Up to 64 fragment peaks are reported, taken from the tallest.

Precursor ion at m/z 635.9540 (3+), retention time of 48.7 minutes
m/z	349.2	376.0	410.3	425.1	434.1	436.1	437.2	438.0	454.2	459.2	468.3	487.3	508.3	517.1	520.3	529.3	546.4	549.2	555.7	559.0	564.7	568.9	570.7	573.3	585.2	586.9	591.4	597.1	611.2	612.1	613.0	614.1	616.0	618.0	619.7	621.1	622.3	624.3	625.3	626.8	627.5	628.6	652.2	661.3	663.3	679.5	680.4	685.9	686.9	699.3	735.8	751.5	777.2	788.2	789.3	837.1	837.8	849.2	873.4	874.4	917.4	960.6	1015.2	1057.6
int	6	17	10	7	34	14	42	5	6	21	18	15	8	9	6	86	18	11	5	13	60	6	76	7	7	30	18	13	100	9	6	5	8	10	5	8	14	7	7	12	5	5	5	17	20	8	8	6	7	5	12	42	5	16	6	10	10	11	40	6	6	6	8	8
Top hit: (tmt)-S(ph)STPS(ph)PSPLNLSSSR
Assignment confidence: about even, 45%
Alternative assignments: (tmt)-SS(ph)TPS(ph)PSPLNLSSSR [less likely, 35%]; (tmt)-SST(ph)PS(ph)PSPLNLSSSR [less likely, 15%]
Protein: Zinc finger E-box-binding homeobox 1 (ZEB1, P37275)
Protein's organism: Homo sapiens
Neutral mass: 1904.840 Da
Fragment assignments, taking the likeliest candidate:
ion	m/z
y3	349.2
y4	436.1
y5	549.2
y6	663.3
y8	873.4
y8(2+)	437.2
y9	960.6
y10	1057.6
y10(2+)	529.3
y12(2+)	661.3
b3	585.2
b5	849.2
b9(2+)	622.3
b10(2+)	679.5
b11(2+)	735.8
b3-98	487.3
b7-98(2+)	468.3
b7-18(2+)	508.3
b9-98(2+)	573.3
b11-98(2+)	686.9
b7(2+) or b8-98(2+)	517.1
y8+i	874.4

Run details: The sample is from Homo sapiens. The sample: strain: HEK293T; material: cells; extract: phosphopeptide enrichment (Fe-NTA); fraction: 3. Digested with trypsin. Which instrument and fragmentation? Orbitrap Fusion Lumos and CID. Fragment masses are of low resolution, good to about 0.5 m/z.